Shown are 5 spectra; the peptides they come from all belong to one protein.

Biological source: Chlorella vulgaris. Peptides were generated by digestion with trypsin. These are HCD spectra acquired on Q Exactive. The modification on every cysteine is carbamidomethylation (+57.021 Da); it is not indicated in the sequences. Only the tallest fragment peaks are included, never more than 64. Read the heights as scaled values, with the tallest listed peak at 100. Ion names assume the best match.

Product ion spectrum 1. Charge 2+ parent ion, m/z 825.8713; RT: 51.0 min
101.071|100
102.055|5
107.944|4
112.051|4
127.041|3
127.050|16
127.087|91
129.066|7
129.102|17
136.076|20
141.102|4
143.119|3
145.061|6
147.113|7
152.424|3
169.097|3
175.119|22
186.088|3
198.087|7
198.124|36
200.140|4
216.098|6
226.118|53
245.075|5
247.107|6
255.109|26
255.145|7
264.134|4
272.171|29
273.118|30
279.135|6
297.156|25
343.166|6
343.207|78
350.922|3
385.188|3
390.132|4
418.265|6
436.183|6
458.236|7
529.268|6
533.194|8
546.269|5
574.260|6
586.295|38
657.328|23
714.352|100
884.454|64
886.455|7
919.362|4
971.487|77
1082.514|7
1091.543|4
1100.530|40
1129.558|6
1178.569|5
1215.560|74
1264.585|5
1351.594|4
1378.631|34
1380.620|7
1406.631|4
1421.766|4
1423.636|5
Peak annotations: y1 = 175.119; y2 = 272.171; y3 = 343.207; y4 = 458.236; y5 = 529.268; y6 = 586.295; y7 = 657.328; y8 = 714.352; y10 = 884.454; y11 = 971.487; y12 = 1100.530; y13 = 1215.560; y14 = 1378.631; b2 = 145.061; b3 = 273.118; b4 = 436.183; y2-17 = 255.145; y12-18 = 1082.514; b2-18 = 127.050; b3-18 = 255.109; b5-18 = 533.194; internal-GA = 129.066; internal-AP-28 = 141.102; internal-AP = 169.097; internal-GAG = 186.088; internal-SQ-18 = 198.087; internal-SQ = 216.098; internal-DE = 245.075; immonium Q = 101.071; immonium E = 102.055; immonium Y = 136.076
Sequence: GSQYDESGLGAGADAPR (prob. 99%)

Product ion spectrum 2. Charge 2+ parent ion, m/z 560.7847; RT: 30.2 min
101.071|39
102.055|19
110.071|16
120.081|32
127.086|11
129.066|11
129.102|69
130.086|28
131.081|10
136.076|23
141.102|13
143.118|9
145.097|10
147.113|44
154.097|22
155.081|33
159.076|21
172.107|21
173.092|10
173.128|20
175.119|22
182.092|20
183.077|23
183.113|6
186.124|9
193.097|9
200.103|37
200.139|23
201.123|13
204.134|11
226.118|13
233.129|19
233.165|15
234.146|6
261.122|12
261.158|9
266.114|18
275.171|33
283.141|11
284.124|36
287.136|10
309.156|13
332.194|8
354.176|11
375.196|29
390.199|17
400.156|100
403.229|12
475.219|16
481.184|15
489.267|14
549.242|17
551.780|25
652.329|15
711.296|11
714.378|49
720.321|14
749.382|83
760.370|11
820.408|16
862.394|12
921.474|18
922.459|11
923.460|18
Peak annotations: y1 = 147.113; y3 = 275.171; y4 = 390.199; y5 = 489.267; y6 = 652.329; y7 = 749.382; y7(2+) = 375.196; y9 = 921.474; b2 = 200.103; y1-18 = 129.102; y1-17 = 130.086; y2-18 = 200.139; y2-17 = 201.123; b2-18 = 182.092; b2-17 = 183.077; b3-18 = 283.141; b3-17 = 284.124; b4-18 = 354.176; a1 = 101.071; a2 = 172.107; precursor-18(2+) = 551.780; internal-GA = 129.066; internal-AT-28 = 145.097; internal-AT-18 = 155.081; internal-AT = 173.092; internal-PY-28 = 233.129; internal-PY = 261.122; internal-PYVD = 475.219; immonium Y = 136.076
Sequence: QATAPYVDGAK (prob. 99%)

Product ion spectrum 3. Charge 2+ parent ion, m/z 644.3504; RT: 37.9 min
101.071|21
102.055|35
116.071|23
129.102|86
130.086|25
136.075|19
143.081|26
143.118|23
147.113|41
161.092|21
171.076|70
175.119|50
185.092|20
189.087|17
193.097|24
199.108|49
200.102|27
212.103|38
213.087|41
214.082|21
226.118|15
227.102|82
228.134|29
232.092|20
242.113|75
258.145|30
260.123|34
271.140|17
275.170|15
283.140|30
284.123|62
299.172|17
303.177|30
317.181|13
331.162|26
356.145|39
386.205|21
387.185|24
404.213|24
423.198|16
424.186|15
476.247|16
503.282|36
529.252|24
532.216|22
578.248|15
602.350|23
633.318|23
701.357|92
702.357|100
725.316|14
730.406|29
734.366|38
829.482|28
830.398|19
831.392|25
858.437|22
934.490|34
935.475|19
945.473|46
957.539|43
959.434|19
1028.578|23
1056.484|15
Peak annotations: y1 = 147.113; y3 = 404.213; y4 = 503.282; y5 = 602.350; y6 = 730.406; y7 = 829.482; y9 = 957.539; y10 = 1028.578; b2 = 189.087; b3 = 260.123; b4 = 331.162; y1-18 = 129.102; y1-17 = 130.086; y2-18 = 258.145; y3-18 = 386.205; y3-17 = 387.185; b2-18 = 171.076; b3-18 = 242.113; a2 = 161.092; internal-AAG = 200.102; internal-GAV = 228.134; internal-AAGA = 271.140; internal-AVQ = 299.172; immonium Q = 101.071; immonium E = 102.055
Sequence: STAAGAVQVVQEK (prob. 99%)

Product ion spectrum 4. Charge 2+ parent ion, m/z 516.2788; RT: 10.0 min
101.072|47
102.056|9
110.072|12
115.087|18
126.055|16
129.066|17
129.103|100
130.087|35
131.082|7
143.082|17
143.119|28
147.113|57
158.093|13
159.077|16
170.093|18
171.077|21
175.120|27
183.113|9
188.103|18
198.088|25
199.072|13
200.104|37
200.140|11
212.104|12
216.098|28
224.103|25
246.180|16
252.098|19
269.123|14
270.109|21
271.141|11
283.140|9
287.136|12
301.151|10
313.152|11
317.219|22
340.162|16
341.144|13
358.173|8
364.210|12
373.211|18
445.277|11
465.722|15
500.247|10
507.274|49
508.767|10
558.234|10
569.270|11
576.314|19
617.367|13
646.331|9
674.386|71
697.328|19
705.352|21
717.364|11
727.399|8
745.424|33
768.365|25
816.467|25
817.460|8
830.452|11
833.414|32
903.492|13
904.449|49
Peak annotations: y1 = 147.113; y2 = 246.180; y3 = 317.219; y4 = 445.277; y6 = 617.367; y7 = 674.386; y8 = 745.424; y8(2+) = 373.211; y9 = 816.467; y10 = 903.492; b2 = 216.098; b3 = 287.136; b4 = 358.173; y1-18 = 129.103; y1-17 = 130.087; y8-18(2+) = 364.210; b2-18 = 198.088; b2-17 = 199.072; b3-18 = 269.123; b3-17 = 270.109; b4-18 = 340.162; b4-17 = 341.144; b7-18 = 569.270; b8-18 = 697.328; b9-18 = 768.365; a1 = 101.072; a2 = 188.103; precursor-18(2+) = 507.274; internal-AA-28 = 115.087; internal-AG = 129.066; internal-SA-28 = 131.082; internal-AA = 143.082; internal-SA = 159.077; internal-AQ = 200.104; internal-AQA = 271.141; internal-TAQ-18 = 283.140; internal-TAQ = 301.151
Sequence: QSAAGTAQAVK (prob. 99%)

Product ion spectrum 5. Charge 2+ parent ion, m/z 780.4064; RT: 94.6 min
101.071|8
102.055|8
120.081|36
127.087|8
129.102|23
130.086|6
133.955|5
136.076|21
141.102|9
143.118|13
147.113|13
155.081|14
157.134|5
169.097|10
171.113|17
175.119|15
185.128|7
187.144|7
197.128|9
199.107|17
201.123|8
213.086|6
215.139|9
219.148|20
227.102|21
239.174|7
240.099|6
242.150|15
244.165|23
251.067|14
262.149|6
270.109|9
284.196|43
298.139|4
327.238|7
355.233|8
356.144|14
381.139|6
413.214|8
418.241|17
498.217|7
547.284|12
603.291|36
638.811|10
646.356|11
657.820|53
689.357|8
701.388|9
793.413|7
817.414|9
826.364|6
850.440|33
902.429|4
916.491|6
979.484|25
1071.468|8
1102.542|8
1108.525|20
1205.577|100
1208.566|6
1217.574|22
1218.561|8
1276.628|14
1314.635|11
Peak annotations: y1 = 175.119; y2 = 262.149; y4 = 418.241; y5 = 547.284; y6 = 646.356; y7 = 793.413; y8 = 850.440; y9 = 979.484; y10 = 1108.525; y11 = 1205.577; y11(2+) = 603.291; y12(2+) = 638.811; b2 = 171.113; b3 = 284.196; b4 = 355.233; a2 = 143.118; a4 = 327.238; internal-AP-28 = 141.102; internal-IA-28 = 157.134; internal-AP = 169.097; internal-IA = 185.128; internal-PE-28 = 199.107; internal-PE = 227.102; internal-GIA = 242.150; internal-APE = 298.139; internal-PEE = 356.144; immonium E = 102.055; immonium F = 120.081
Sequence: LGIAPEEGFVEGVSR (prob. 99%)

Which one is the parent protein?
Uncharacterized protein (D9Q98_008971, A0A9D4TGY1).

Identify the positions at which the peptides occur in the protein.
GSQYDESGLGAGADAPR (161-177), QSAAGTAQAVK (290-300), STAAGAVQVVQEK (406-418), LGIAPEEGFVEGVSR (441-455), QATAPYVDGAK (488-498).

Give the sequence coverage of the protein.
Out of 678 residues, 67; that is 10%.